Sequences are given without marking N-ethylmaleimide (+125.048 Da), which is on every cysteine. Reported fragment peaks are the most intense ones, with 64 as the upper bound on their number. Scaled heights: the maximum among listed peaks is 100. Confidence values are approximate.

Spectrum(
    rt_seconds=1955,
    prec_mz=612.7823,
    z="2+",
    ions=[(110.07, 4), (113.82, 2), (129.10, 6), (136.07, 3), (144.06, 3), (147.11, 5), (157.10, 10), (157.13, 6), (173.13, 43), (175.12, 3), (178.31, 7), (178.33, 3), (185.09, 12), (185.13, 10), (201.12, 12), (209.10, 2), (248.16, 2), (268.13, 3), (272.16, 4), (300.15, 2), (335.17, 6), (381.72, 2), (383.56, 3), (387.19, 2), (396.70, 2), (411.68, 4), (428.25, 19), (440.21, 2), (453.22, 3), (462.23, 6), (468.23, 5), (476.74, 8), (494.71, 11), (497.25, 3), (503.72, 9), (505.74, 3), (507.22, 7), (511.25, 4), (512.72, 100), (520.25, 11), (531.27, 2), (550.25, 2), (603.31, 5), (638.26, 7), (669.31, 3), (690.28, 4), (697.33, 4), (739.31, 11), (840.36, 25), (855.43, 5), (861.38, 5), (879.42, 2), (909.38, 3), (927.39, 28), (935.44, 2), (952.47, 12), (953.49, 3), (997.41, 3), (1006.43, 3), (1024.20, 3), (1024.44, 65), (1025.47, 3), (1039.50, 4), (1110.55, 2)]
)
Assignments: y1 = 147.11, y3 = 335.17, y5 = 507.22, y6 = 638.26, y7 = 739.31, y8 = 840.36, y9 = 927.39, y10 = 1024.44, y10 2+ = 512.72, b2 = 201.12, y1-H2O = 129.10, y8-H2O 2+ = 411.68, y9-H2O = 909.38, y10-H2O = 1006.43, y10-H2O 2+ = 503.72, a2 = 173.13, PS-CO internal = 157.10, PS internal = 185.09, PSTT internal = 387.19
Peptide candidates:
- TVPSTTMGDGMK: almost certain
Modifications: none
Chemical formula: C49H85N13O19S2
Calculated monoisotopic mass: 1223.5526 Da
Backbone bonds with an ion: 8 of 11
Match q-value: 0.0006
Observed mass: 1223.550 Da
Residues the ladder does not order: T1-V2, G8-D9, G10-M11

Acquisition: Organisms in this study: Yarrowia lipolytica and Rhodotorula toruloides. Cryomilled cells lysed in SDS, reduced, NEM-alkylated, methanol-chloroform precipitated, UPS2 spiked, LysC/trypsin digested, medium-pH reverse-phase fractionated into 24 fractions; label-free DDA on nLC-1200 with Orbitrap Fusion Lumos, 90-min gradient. The sample: strain: IFO0880; material: cells; method: label-free data-dependent acquisition, Orbitrap Fusion Lumos. For digestion, trypsin was used. Fragmentation = HCD.